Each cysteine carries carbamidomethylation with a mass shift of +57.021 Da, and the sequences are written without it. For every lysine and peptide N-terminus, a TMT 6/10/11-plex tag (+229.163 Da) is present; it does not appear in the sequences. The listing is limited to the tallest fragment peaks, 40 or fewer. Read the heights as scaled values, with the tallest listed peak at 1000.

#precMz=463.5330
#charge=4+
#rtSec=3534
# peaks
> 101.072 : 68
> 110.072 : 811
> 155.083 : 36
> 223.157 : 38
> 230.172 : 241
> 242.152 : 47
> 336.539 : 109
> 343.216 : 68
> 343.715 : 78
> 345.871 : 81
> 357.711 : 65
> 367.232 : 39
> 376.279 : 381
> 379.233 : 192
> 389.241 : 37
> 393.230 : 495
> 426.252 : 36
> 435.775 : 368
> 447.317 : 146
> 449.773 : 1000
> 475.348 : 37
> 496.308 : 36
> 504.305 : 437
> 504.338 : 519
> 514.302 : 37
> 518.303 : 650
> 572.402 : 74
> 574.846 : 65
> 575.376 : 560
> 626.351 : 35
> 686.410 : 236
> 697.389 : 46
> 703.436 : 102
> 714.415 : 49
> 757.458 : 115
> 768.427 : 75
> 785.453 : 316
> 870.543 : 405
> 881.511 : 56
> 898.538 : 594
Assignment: REQAALHLQAGAK
Probability correct: 99%
PTMs: only the fixed ones
Precursor error: +7.4 ppm
Matched intensity: 82%
Organism: Desulfitobacterium hafniense
Precursor neutral mass: 1850.103 Da
Matched peaks:
449.77,b6 2+
110.07,immonium H
518.30,b7 2+
898.54,b6
575.38,y4
504.34,y3
393.23,b5 2+
870.54,a6
376.28,y1
785.45,b5
230.17,whole tag
686.41,y5-NH3
447.32,y2
757.46,a5
703.44,y5
345.87,b7 3+
768.43,b5-NH3
101.07,immonium Q
357.71,b4 2+
574.85,b8 2+
881.51,b6-NH3
714.42,b4
242.15,int. LQ
697.39,b4-NH3
426.25,b9 3+
626.35,b3-NH3

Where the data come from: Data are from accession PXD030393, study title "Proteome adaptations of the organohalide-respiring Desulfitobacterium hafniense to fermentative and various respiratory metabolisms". The specimen is from Desulfitobacterium hafniense DCB-2. Sample details: strain: DCB-2; material: cells; extract: OFF-Gel peptide fraction; fraction: 12. Digestion protease: trypsin. Peptides were fragmented with HCD and the spectra were recorded on Orbitrap Fusion Lumos.